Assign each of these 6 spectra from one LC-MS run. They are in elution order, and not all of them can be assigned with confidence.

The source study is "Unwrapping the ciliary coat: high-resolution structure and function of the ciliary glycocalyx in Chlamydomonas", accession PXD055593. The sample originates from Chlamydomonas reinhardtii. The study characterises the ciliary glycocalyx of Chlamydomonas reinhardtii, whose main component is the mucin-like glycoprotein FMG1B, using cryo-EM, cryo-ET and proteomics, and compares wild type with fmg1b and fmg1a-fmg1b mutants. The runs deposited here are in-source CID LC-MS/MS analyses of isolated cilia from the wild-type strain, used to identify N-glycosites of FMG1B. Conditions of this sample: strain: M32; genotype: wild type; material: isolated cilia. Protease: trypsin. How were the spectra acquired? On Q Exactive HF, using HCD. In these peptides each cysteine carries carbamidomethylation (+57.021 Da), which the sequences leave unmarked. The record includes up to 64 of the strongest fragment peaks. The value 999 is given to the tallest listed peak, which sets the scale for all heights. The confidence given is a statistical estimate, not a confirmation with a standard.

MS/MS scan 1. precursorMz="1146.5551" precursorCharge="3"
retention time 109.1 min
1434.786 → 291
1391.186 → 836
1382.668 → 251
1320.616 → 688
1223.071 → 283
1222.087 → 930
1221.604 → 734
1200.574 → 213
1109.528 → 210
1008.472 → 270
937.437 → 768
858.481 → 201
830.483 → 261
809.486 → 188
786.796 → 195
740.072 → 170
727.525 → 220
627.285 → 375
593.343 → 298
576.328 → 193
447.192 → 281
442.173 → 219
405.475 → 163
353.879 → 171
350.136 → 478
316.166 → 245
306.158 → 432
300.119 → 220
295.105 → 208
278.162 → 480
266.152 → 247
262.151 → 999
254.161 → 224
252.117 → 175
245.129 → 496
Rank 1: SDFPAHPIEPRPPAPGGQYTPNTAPFAGSSESR as its M+2 isotope [probable, 90%]
From protein: Uncharacterized protein (CHLRE_14g613550v5, A0A2K3CXE3)
Annotation:
  245.129 y2-NH3+
  254.161 int. PR
  262.151 y2+
  266.152 int. PPA
  306.158 int. PAH
  316.166 int. FPA
  350.136 b3+
  447.192 b4+
  593.343 int. PIEPR
  937.437 y9+
  1008.472 y10+
  1109.528 y11+
  1221.604 y24++
  1320.616 y13+
  1382.668 y27-NH3++
  1391.186 y27++

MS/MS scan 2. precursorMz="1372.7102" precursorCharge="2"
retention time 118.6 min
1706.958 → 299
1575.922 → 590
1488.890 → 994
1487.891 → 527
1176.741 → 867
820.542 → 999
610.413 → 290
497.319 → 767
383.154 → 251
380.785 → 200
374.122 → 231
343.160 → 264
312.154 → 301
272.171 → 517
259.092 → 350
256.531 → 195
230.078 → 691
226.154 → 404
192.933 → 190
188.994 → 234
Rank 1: DNLGYTDEEMSPVDVKEPILPKPR as its M+2 isotope [probable, 90%]
From protein: RIB72 protein (CHLRE_02g091700v5, Q8LKK4)
Annotation:
  226.154 int. PK
  230.078 b2+
  259.092 int. EE
  272.171 y2+
  312.154 int. PVD
  343.160 b3+
  374.122 int. DEE
  383.154 b4-NH3+
  497.319 y4+
  820.542 y7+
  1176.741 y10+
  1487.891 y13+
  1488.890 y13+ iso1

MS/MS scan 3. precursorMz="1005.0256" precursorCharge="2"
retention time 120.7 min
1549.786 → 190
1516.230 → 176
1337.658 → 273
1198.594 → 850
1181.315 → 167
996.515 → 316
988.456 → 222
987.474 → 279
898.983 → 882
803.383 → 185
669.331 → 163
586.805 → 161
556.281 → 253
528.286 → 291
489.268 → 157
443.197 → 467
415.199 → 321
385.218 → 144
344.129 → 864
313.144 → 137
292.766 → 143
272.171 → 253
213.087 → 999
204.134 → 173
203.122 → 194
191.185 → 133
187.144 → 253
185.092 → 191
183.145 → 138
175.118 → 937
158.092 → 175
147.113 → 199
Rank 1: PDMVLVRPLGGAGGGGAGGGASR [probable, 90%]
Mass error: +4.7 ppm
From protein: Cilia- and flagella-associated protein 43 (CHLRE_16g691440v5, A0A2K3CWA0)
Annotation:
  158.092 y1-NH3+
  175.118 y1+
  185.092 a2+
  213.087 b2+
  344.129 b3+
  415.199 a4+
  443.197 b4+
  528.286 a5+
  556.281 b5+
  803.383 y11+
  898.983 y21++
  988.456 y14+
  996.515 parent-NH3++
  1198.594 y16+
  1337.658 y17-NH3+

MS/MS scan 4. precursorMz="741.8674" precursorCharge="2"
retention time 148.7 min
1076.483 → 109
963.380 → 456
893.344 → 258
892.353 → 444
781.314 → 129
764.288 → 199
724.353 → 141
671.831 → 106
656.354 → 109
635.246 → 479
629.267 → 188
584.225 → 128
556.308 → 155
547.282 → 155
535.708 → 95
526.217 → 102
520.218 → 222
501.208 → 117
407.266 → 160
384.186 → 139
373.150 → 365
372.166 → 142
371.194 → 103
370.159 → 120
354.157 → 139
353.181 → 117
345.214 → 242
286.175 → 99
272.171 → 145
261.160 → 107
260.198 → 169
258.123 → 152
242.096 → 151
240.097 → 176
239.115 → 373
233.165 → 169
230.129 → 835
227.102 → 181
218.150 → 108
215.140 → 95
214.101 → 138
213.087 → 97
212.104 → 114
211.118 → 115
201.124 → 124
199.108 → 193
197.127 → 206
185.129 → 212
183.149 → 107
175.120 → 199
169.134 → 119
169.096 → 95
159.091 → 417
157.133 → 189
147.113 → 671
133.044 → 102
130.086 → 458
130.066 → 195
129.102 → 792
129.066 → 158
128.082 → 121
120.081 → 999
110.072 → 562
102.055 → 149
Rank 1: QFD(-h2o)FDEQAIFLK [possible, 40%]; or QFDFD(-h2o)EQAIFLK [unlikely, 20%]; or QFDFDE(-h2o)QAIFLK [unlikely, 20%]; or other [unlikely, 20%]
Annotation (best match):
  102.055 imm. E
  120.081 imm. F
  129.102 y1-H2O+
  130.086 y1-NH3+
  147.113 y1+
  258.123 b2-H2O+
  260.198 y2+
  373.150 b3+
  407.266 y3+
  520.218 b4+
  547.282 y9-NH3++
  635.246 b5+
  764.288 b6+
  892.353 b7+
  963.380 b8+
  1076.483 b9+

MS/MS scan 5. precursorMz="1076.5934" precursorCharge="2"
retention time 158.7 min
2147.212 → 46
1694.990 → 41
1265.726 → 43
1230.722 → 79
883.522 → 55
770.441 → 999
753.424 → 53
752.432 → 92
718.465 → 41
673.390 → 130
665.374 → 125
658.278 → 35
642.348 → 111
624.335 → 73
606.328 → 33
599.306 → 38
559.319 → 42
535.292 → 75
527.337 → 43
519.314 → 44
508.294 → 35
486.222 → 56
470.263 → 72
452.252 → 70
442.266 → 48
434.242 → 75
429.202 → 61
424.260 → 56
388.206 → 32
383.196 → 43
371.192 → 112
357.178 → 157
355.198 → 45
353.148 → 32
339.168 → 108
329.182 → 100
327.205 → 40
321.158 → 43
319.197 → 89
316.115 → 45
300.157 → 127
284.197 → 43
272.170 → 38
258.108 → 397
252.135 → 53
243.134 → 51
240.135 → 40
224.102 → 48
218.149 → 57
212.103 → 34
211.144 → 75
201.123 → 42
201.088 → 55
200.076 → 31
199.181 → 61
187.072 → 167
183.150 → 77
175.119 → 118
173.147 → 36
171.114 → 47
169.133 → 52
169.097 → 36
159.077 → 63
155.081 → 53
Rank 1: GEAVILEGALDEALPPGSITAK as its M+1 isotope [probable, 90%]
From protein: EF-hand domain-containing protein (CHLRE_09g399215v5, A0A2K3DEV8)
Annotation:
  155.081 int. PG
  159.077 a2+
  171.114 int. AV
  183.150 int. LP-CO
  187.072 b2+
  201.088 int. EA
  201.123 y2-NH3+
  211.144 int. LP
  218.149 y2+
  243.134 int. LE
  252.135 int. PPG
  258.108 b3+
  284.197 int. AVI
  300.157 int. EAV
  316.115 int. DEA
  319.197 y3+
  329.182 a4+
  339.168 b4-H2O+
  355.198 int. PGSI
  357.178 b4+
  371.192 int. LEGA
  429.202 int. ALDE
  442.266 a5+
  452.252 b5-H2O+
  470.263 b5+
  519.314 y5+
  673.390 y7+
  752.432 y8-H2O+
  753.424 y8-NH3+
  770.441 y8+
  883.522 y9+

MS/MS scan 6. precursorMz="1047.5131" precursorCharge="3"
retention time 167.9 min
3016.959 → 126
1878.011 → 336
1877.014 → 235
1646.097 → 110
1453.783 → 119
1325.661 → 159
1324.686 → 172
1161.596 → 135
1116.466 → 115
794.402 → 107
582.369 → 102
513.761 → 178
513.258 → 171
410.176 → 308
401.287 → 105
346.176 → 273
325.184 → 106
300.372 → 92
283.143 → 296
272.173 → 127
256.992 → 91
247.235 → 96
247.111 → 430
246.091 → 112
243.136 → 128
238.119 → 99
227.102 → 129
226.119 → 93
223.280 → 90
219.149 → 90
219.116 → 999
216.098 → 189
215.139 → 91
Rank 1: M(ox)VYFVDDMNMPLVDKYDTQSSIELLR as its M+2 isotope [possible, 55%]; or other [possible, 45%]
Annotation:
  219.116 a2+
  247.111 b2+
  346.176 b3-CH4SO+
  401.287 y3+
  410.176 b3+
  1161.596 y10+
  1324.686 y11+
  1877.014 y16+
  1878.011 y16+ iso1